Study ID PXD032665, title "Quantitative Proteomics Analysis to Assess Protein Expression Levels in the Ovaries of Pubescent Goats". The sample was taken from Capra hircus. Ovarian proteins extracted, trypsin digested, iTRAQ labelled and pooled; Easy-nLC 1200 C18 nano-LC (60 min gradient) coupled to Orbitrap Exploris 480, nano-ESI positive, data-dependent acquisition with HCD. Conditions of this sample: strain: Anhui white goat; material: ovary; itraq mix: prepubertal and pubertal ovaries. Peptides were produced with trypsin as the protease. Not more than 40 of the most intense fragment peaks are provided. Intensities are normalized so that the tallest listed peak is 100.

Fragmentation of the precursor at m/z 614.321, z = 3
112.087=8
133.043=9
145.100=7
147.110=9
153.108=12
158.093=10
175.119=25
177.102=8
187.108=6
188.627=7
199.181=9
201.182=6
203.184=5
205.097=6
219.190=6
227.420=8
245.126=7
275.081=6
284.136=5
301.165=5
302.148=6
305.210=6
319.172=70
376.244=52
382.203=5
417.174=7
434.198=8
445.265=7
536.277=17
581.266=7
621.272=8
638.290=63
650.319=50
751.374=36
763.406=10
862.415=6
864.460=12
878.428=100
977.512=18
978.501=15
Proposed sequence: [iTRAQ8plex]-AC[Carbamidomethyl]NLDVILGFDGSR
Confidence in the match: 0.99
Modified residues: an iTRAQ 8-plex tag on the N-terminus and carbamidomethylation on C2 | Molecular formula: C72[13C]7H129N22[15N]O25S | Cleavages seen: 12 of 13 | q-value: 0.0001 | Precursor neutral mass: 1839.941 Da | Residues the ladder does not order: G12-S13
Ion assignments: 112.087 is immonium R-NH3 | 133.043 is immonium C(cam) | 158.093 is y1-NH3 | 175.119 is y1 | 177.102 is int GF-CO | 205.097 is int GF | 245.126 is y2-NH3 | 275.081 is int C[Carbamidomethyl]N | 301.165 is y3-H2O | 302.148 is y3-NH3 | 305.210 is cleaved tag | 319.172 is y3 | 376.244 is b1 | 417.174 is y4-NH3 | 434.198 is y4 | 536.277 is b2 | 581.266 is y5 | 621.272 is y6-NH3 | 638.290 is y6 | 650.319 is b3 | 751.374 is y7 | 763.406 is b4 | 864.460 is y8 | 878.428 is b5 | 977.512 is b6